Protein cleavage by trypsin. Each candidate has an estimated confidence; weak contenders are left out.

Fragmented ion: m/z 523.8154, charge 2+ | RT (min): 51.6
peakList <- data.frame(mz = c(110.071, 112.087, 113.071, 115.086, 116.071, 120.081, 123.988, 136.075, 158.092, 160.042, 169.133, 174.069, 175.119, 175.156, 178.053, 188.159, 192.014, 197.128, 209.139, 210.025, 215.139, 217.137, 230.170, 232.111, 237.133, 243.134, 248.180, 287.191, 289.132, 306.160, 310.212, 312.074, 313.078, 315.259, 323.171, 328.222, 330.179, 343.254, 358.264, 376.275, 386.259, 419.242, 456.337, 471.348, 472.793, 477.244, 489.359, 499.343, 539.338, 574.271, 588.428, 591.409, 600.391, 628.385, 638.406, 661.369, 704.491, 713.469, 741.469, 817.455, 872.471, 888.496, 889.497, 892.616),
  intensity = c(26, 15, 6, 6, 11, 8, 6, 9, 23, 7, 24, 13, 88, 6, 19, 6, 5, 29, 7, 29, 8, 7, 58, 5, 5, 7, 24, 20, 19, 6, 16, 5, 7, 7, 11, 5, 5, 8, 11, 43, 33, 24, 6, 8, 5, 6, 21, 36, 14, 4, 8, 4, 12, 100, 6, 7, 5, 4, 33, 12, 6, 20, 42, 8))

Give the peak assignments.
[(175.119, "y1 +R"), (306.160, "y2 +M"), (419.242, "y3 +L"), (661.369, "y5 +IE"), (287.191, "b1 +[+229.1629]-G"), (386.259, "b2 +V"), (499.343, "b3 +I"), (628.385, "b4 +E"), (741.469, "b5 +L"), (158.092, "y1-NH3"), (289.132, "y2-NH3"), (358.264, "a2"), (471.348, "a3"), (600.391, "a4"), (713.469, "a5"), (112.087, "immonium R-NH3"), (230.170, "tag ion")]

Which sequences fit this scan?
1. [+229.1629]-GVIELMR (99%)

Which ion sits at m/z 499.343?
The peak at m/z 499.343 is b3: the first 3 residues (GVI), charge 1+.

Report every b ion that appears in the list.
b1, b2, b3, b4 and b5.

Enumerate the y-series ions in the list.
y1, y2, y3 and y5.